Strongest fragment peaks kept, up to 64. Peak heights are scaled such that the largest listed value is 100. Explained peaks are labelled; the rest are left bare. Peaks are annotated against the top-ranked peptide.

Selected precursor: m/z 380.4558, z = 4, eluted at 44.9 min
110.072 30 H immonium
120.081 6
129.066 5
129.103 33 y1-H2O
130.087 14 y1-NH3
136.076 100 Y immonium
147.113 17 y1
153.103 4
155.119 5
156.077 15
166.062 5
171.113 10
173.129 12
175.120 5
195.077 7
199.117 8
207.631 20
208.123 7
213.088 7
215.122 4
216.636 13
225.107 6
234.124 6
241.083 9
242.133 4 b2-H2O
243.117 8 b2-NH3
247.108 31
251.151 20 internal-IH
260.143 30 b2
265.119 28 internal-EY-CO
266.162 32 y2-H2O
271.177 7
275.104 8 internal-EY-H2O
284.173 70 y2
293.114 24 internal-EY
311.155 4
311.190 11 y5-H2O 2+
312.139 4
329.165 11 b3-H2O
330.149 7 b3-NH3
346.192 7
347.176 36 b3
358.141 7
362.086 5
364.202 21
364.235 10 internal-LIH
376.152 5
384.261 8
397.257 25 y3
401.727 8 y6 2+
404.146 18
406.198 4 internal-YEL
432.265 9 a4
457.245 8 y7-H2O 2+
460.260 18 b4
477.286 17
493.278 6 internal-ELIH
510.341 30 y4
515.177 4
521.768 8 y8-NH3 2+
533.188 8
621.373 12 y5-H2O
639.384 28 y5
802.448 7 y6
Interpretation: KMSIQEYELIHK - 99%
Mods: none | Calculated monoisotopic mass: 1517.7912 Da | Explained intensity: 68% | Taxon: Homo sapiens | Neutral mass: 1517.794 Da

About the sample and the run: The biological material was derived from Homo sapiens. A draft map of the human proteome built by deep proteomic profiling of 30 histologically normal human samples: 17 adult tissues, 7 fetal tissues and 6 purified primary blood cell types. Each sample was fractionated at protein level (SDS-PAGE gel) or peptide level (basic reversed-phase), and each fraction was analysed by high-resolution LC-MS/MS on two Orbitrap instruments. Experimental condition: clinical group: histologically normal; time: adult; material: retina; extract: SDS-PAGE gel protein fractionation; method: gel fractionation, LTQ Orbitrap Elite; fraction: 18. Proteolysis: trypsin. Method used for fragmentation: HCD.